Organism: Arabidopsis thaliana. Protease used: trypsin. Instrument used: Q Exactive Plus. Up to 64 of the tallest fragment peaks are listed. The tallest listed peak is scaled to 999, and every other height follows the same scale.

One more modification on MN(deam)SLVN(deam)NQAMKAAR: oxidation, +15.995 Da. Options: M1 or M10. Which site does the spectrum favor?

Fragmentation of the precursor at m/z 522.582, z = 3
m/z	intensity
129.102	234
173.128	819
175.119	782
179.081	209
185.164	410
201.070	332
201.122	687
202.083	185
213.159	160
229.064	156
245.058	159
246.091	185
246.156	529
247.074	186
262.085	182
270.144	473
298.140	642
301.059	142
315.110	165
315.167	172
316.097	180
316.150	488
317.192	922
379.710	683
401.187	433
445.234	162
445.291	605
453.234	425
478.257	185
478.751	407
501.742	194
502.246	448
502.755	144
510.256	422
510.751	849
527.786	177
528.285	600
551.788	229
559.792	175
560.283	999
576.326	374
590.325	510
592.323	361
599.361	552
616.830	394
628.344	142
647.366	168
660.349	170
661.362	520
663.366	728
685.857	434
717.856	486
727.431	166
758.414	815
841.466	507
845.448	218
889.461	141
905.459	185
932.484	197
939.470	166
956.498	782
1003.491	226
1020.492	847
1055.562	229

The site that agrees with y9^2+ at 510.751, y10^2+ at 560.283 and y9 at 1020.492 is M10 and not M1. M10 is the site: MN(deam)SLVN(deam)NQAM(ox)KAAR.

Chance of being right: 0.85
Ions assigned: 175.12 (y1), 246.16 (y2), 317.19 (y3), 445.29 (y4), 592.32 (y5), 663.37 (y6), 905.46 (y8), 453.23 (y8^2+), 1020.49 (y9), 510.75 (y9^2+), 560.28 (y10^2+), 616.83 (y11^2+), 660.35 (y12^2+), 717.86 (y13^2+), 247.07 (b2), 599.36 (y6-CH4SO), 841.47 (y8-CH4SO), 956.50 (y9-CH4SO), 478.75 (y9-CH4SO^2+), 1055.56 (y10-CH4SO), 528.29 (y10-CH4SO^2+), 628.34 (y12-CH4SO^2+), 685.86 (y13-CH4SO^2+), 229.06 (b2-H2O), 316.10 (b3-H2O), 298.14 (internal-N(deam)SL-H2O), 316.15 (internal-N(deam)SL)